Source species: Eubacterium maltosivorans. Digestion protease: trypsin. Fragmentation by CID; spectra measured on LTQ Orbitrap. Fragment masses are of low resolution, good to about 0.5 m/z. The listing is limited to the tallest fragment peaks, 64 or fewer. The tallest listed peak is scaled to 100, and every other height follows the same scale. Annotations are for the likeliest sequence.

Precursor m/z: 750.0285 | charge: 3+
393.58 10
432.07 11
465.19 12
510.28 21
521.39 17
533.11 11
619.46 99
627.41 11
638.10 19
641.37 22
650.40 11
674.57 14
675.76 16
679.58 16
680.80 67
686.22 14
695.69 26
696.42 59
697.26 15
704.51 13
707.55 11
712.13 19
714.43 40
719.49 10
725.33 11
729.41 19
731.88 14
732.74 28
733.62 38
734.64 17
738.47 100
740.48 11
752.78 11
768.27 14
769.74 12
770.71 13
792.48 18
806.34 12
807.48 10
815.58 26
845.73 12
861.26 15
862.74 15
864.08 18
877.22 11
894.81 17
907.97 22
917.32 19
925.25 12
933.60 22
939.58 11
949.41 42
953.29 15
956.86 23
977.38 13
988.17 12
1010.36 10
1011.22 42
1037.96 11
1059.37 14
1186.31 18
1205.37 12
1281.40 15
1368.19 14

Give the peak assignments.
mz,ion
619.46,y5
733.62,y6 +N
949.41,y8 +SE
792.48,y14²⁺
861.26,y15²⁺ +H
953.29,y17²⁺ +AI
650.40,b12²⁺
815.58,b15²⁺ +SEN
864.08,b16²⁺ +P
510.28,b5-H2O
734.64,y6 M+1

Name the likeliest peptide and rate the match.
1. EVDAIHPGYGFLSENPEFAR [secure]

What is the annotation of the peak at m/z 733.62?
The peak at m/z 733.62 belongs to y6, i.e. the last 6 residues (NPEFAR), charge 1+.

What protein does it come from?
Pyruvate carboxylase (CPZ25_016565, A0A4V1GMD1), residues 77 to 96.

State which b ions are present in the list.
b12, b15 and b16.